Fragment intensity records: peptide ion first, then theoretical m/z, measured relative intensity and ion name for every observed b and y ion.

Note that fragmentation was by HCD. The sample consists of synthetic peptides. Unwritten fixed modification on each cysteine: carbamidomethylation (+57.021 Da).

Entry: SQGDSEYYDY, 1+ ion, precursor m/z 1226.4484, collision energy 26
182.0812: 2 y1;
216.0979: 20 b2;
273.1194: 6 b3;
297.1081: 9 y2;
388.1463: 47 b4;
460.1714: 17 y3;
475.1783: 18 b5;
604.2209: 65 b6;
623.2347: 22 y4;
752.2773: 8 y5;
767.2842: 100 b7;
839.3094: 8 y6;
930.3476: 53 b8;
1011.3578: 17 y8;
1045.3745: 62 b9;
1139.4164: 3 y9

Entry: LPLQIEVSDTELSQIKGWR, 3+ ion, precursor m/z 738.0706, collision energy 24
175.1190: 27 y1;
211.1441: 50 b2;
324.2282: 23 b3;
418.2197: 19 y3;
437.7483: 12 y7++;
452.2867: 62 b4;
494.2903: 15 y8++;
546.3147: 15 y4;
565.3708: 19 b5;
609.3355: 19 y10++;
659.3987: 12 y5;
694.4134: 8 b6;
710.3650: 58 y12++;
759.8992: 19 y13++;
787.4573: 12 y6;
793.4818: 8 b7;
824.4205: 96 y14++;
874.4894: 23 y7;
880.9625: 100 y15++;
944.9918: 62 y16++;
987.5734: 8 y8;
995.5408: 8 b9;
1001.5338: 54 y17++;
1225.6311: 12 b11

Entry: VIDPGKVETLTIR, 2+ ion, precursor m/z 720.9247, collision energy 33
175.1190: 7 y1;
213.1598: 8 b2;
288.2030: 2 y2;
328.1867: 8 b3;
389.2507: 3 y3;
480.2979: 10 y8++;
502.3347: 3 y4;
508.8086: 9 y9++;
557.3350: 100 y10++;
603.3824: 11 y5;
614.8484: 11 y11++;
671.3904: 3 y12++;
732.4250: 25 y6;
831.4935: 31 y7;
959.5884: 5 y8;
1016.6099: 11 y9;
1113.6626: 28 y10;
1228.6896: 10 y11

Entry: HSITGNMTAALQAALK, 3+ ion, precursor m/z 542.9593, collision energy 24
147.1128: 10 y1;
225.0982: 1 b2;
260.1969: 10 y2;
305.6508: 1 b6++;
322.2105: 3 y6++;
331.2340: 5 y3;
338.1823: 1 b3;
357.7291: 3 y7++;
371.1711: 11 b7++;
393.2476: 11 y8++;
402.2711: 11 y4;
421.6949: 33 b8++;
439.2299: 1 b4;
443.7715: 10 y9++;
457.2134: 8 b9++;
492.7320: 10 b10++;
496.2514: 5 b5;
530.3297: 30 y5;
549.2740: 4 b11++;
610.2944: 84 b6;
643.4138: 53 y6;
648.8219: 7 b13++;
684.3405: 7 b14++;
714.4509: 90 y7;
741.3348: 48 b7;
785.4880: 100 y8;
842.3825: 10 b8;
886.5356: 40 y9;
913.4196: 11 b9;
984.4567: 14 b10

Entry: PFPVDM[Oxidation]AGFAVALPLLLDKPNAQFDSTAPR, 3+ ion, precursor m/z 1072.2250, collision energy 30
175.1190: 1 y1;
245.1284: 25 b2;
272.1717: 5 y2;
342.1812: 7 b3;
441.2496: 8 b4;
531.2885: 28 y5;
556.2766: 9 b5;
602.2913: 5 y11++;
646.3155: 3 y6;
666.3387: 20 y12++;
723.8522: 3 y13++;
774.3491: 3 b7;
780.3943: 8 y14++;
793.3839: 7 y7;
831.3705: 3 b8;
836.9363: 7 y15++;
921.4424: 7 y8;
942.0047: 53 y17++;
978.4390: 5 b9;
992.4796: 3 y9;
998.5468: 12 y18++;
1034.0653: 25 y19++;
1049.4761: 9 b10;
1083.5995: 17 y20++;
1106.5225: 3 y10;
1119.1180: 25 y21++;
1148.5444: 4 b11;
1192.6522: 11 y22++;
1203.5753: 100 y11;
1219.5817: 9 b12;
1221.1630: 33 y23++;
1256.6815: 16 y24++;
1330.1992: 8 y25++;
1331.6703: 20 y12;
1332.6656: 18 b13;
1387.7128: 11 y26++;
1446.6971: 14 y13;
1485.7733: 8 y28++;
1559.7812: 9 y14;
1672.8654: 3 y15;
1883.0022: 8 y17;
1883.9976: 7 b18

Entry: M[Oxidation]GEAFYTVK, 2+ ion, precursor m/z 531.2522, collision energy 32
147.1128: 55 y1;
205.0641: 59 b2;
246.1812: 34 y2;
329.1840: 3 y5++;
334.1067: 43 b3;
347.2289: 46 y3;
364.7025: 1 y6++;
405.1439: 7 b4;
510.2922: 59 y4;
552.2123: 4 b5;
657.3607: 54 y5;
715.2756: 3 b6;
728.3978: 100 y6;
857.4404: 30 y7;
914.4618: 54 y8

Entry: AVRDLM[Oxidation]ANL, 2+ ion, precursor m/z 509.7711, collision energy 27
132.1019: 22 y1;
171.1128: 13 b2;
246.1448: 31 y2;
317.1819: 7 y3;
327.2139: 13 b3;
351.6838: 93 b6++;
387.2024: 42 b7++;
442.2408: 11 b4;
444.2238: 36 b8++;
464.2173: 4 y4;
555.3250: 38 b5;
702.3604: 100 b6;
773.3975: 87 b7;
848.4294: 11 y7;
887.4404: 58 b8

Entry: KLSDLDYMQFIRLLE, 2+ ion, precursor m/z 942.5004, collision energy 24
242.1863: 7 b2;
261.1445: 2 y2;
329.2183: 3 b3;
374.2286: 1 y3;
444.2453: 20 b4;
530.3297: 21 y4;
557.3293: 8 b5;
643.4138: 7 y5;
672.3563: 23 b6;
755.8898: 16 b12++;
790.4822: 10 y6;
812.4318: 24 b13++;
835.4196: 7 b7;
868.9738: 100 b14++;
878.4529: 6 y14++;
918.5407: 10 y7;
966.4601: 7 b8;
1049.5812: 9 y8;
1094.5187: 6 b9;
1212.6445: 18 y9;
1241.5870: 3 b10;
1327.6715: 8 y10;
1354.6711: 6 b11;
1440.7555: 5 y11

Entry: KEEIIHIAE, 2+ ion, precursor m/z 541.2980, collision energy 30
148.0604: 24 y1;
219.0975: 30 y2;
258.1448: 5 b2;
332.1816: 9 y3;
375.7109: 100 b6++;
387.1874: 3 b3;
432.2529: 45 b7++;
467.7715: 45 b8++;
469.2405: 18 y4;
500.2715: 6 b4;
582.3246: 6 y5;
613.3555: 23 b5;
695.4086: 3 y6;
750.4145: 55 b6;
824.4512: 12 y7;
863.4985: 15 b7;
934.5356: 2 b8;
953.4938: 13 y8

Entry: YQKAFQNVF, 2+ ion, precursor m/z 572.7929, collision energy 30
166.0863: 78 y1;
265.1547: 36 y2;
292.1292: 85 b2;
379.1976: 4 y3;
383.6978: 16 b6++;
420.2242: 10 b3;
427.2320: 5 y7++;
440.7192: 79 b7++;
490.2534: 27 b8++;
491.2613: 26 b4;
638.3297: 22 b5;
654.3246: 2 y5;
766.3882: 40 b6;
853.4567: 38 y7;
880.4312: 100 b7;
979.4996: 14 b8;
981.5153: 5 y8

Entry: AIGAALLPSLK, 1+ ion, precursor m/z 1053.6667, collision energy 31
147.1128: 4 y1;
242.1499: 4 b3;
260.1969: 7 y2;
313.1870: 15 b4;
347.2289: 2 y3;
384.2242: 34 b5;
444.2816: 100 y4;
497.3082: 53 b6;
557.3657: 18 y5;
610.3923: 12 b7;
670.4498: 5 y6;
741.4869: 5 y7;
869.5455: 3 y9

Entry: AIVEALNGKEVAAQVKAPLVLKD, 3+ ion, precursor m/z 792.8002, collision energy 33
134.0448: 17 y1;
185.1284: 100 b2;
262.1397: 89 y2;
284.1969: 54 b3;
375.2238: 31 y3;
413.2395: 27 b4;
442.2842: 8 y8++;
474.2922: 10 y4;
484.2766: 29 b5;
597.3607: 12 b6;
684.4291: 35 y6;
755.4662: 21 y7;
833.4985: 14 y16++;
846.9858: 11 b17++;
883.5612: 19 y8;
890.5200: 27 y17++;
947.0620: 14 y18++;
952.0542: 13 b19++;
982.5806: 35 y19++;
1025.5626: 22 b10;
1047.1019: 26 y20++;
1096.6361: 21 y21++;
1195.6681: 11 b12;
1252.7623: 15 y12;
1266.7052: 20 b13;
1394.7638: 10 b14

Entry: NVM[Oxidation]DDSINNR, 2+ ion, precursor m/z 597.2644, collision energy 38
175.1190: 19 y1;
214.1186: 26 b2;
289.1619: 13 y2;
361.1540: 6 b3;
403.2048: 45 y3;
490.7087: 3 y8++;
516.2889: 22 y4;
603.3209: 100 y5;
718.3478: 57 y6;
833.3748: 71 y7;
980.4102: 22 y8

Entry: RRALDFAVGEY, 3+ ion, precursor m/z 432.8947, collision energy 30
182.0812: 78 y1;
306.6824: 67 b5++;
380.2166: 21 b6++;
415.7352: 74 b7++;
465.2694: 35 b8++;
493.7802: 81 b9++;
558.3015: 100 b10++;
612.3576: 8 b5;
759.4260: 2 b6;
830.4631: 10 b7;
986.5530: 2 b9